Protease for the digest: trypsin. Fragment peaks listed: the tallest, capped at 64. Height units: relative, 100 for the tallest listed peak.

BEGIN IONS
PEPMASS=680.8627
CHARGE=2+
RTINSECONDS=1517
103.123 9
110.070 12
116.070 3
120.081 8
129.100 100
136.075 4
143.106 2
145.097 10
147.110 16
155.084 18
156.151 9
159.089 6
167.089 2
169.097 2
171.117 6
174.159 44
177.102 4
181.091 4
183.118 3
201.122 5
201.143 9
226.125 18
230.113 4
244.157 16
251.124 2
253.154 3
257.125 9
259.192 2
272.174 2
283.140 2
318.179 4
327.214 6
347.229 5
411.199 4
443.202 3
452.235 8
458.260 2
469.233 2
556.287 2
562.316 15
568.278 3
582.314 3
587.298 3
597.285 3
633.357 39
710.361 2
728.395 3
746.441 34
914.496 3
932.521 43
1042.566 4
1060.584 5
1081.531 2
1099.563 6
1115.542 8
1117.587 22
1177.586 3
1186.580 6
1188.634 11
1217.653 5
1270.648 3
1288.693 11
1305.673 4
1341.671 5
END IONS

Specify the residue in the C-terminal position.
Lysine (K).

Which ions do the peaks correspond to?
mz,ion
147.110,y1 +K
347.229,y3 +TV
562.316,y5 +SQ
633.357,y6 +A
746.441,y7 +I
932.521,y8 +W
1060.584,y9 +Q
1117.587,y10 +G
1188.634,y11 +A
1115.542,b11
458.260,y4-NH3
914.496,y8-H2O
1042.566,y9-H2O
155.084,b2-H2O
283.140,b4-H2O
411.199,b5-H2O
597.285,b6-H2O
710.361,b7-H2O
145.097,a2
201.122,TV internal
230.113,QT internal
257.125,AGQ internal
443.202,AGQW internal
159.089,Imm-W

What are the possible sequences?
ATAGQWIASQTVK (99%)

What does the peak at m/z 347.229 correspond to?
m/z 347.229 is assigned as y3, that is, the last 3 residues (TVK), charge 1+.

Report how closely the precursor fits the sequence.
Expected m/z 680.8646; deviation -2.8 ppm.

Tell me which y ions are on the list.
y1, y3, y5, y6, y7, y8, y9, y10 and y11.